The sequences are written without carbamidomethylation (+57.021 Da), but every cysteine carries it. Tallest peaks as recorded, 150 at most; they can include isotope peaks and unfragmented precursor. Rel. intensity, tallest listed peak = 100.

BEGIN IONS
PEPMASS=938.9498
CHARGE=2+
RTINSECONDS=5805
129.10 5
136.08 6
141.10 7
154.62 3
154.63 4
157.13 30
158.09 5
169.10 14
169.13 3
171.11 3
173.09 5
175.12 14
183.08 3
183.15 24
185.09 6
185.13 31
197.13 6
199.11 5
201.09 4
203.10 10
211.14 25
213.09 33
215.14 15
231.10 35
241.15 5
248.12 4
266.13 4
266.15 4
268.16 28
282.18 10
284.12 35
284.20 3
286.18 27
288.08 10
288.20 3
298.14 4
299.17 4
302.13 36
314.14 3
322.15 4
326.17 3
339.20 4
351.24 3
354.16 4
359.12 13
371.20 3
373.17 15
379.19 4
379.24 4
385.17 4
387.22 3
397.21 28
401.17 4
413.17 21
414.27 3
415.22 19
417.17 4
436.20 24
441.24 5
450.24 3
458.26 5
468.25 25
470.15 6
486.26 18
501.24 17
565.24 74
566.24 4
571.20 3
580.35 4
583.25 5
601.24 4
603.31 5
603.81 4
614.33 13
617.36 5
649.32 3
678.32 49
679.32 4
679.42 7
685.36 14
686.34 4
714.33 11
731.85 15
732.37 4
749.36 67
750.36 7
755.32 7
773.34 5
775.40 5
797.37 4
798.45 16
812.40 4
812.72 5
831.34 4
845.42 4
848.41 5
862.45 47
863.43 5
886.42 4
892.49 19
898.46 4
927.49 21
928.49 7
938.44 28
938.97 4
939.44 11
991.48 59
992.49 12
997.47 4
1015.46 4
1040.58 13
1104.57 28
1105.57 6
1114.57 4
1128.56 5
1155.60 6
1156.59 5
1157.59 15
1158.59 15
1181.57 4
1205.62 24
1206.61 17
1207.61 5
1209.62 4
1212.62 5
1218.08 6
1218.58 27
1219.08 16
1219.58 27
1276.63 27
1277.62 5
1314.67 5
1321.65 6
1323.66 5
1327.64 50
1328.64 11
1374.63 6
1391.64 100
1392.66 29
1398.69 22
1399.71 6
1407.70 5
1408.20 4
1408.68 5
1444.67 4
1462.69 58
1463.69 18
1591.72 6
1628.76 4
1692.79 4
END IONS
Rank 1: ALTEAN[+0.9840]GDIELAIENM[+15.9949]R - 99%
Formula: C77H129N21O31S | Calculated mass: 1875.8884 Da | Precursor mass error: -1.8 ppm | Intensity explained: 70% | Protein match: Elongation factor Ts (tsf, P0A6P3) | Protein positions: 26-42 | Protein's organism: Escherichia coli | Neutral mass: 1875.885 Da | Residues the ladder does not order: A1-L2
Peak annotations:
- 1391.64: y12
- 565.24: y4
- 749.36: y6
- 991.48: y8
- 1462.69: y13
- 1327.64: y12-CH4SO
- 678.32: y5
- 862.45: y7
- 302.13: int TEA
- 231.10: int TE
- 284.12: int TEA-H2O
- 213.09: int TE-H2O
- 185.13: b2
- 157.13: a2
- 1392.66: y12 13C
- 397.21: b4-H2O
- 1104.57: y9
- 268.16: b3-H2O
- 1276.63: y11
- 1219.58: y10
- 286.18: b3
- 468.25: b5-H2O
- 436.20: y3
- 1398.69: y13-CH4SO
- 927.49: y8-CH4SO
- 415.22: b4
- 1463.69: y13 13C
- 486.26: b5
- 501.24: y4-CH4SO
- 798.45: y7-CH4SO
- 731.85: y13 2+
- 215.14: int LT
- 685.36: y6-CH4SO
- 175.12: y1
- 614.33: y5-CH4SO
- 1040.58: y9-CH4SO
- 359.12: int AN[+0.9840]GD
- 992.49: y8 13C
- 1328.64: y12-CH4SO 13C
- 288.08: int N[+0.9840]GD
- 203.10: int TE-CO
- 928.49: y8-CH4SO 13C
- 755.32: b8-H2O
- 750.36: y6 13C
- 1374.63: y12-NH3
- 1591.72: y14
- 1105.57: y9 13C
- 1155.60: y10-CH4SO
- 197.13: int LT-H2O
- 1399.71: y13-CH4SO 13C
- 458.26: a5
- 1128.56: b11
- 773.34: b8
- 1212.62: y11-CH4SO
- 158.09: y1-NH3
- 1156.59: y10-CH4SO 13C
- 173.09: int EA-CO
- 401.17: int N[+0.9840]GDI
- 201.09: int EA
- 322.15: y2
- 1444.67: y13-H2O
- 1181.57: b12-H2O
- 845.42: y7-NH3
- 1692.79: y15
- 886.42: b9
- 1015.46: b10
- 566.24: y4 13C
- 387.22: a4
- 183.08: int EA-H2O

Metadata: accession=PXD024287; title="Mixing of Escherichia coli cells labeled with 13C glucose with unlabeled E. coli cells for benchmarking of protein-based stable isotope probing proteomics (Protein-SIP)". Sample source (organism): Escherichia coli. Sample conditions: strain: K-12; material: cell pellet; medium: M9 minimal medium with glucose. Cleaved with trypsin. Data were collected with HCD fragmentation on Q Exactive Plus.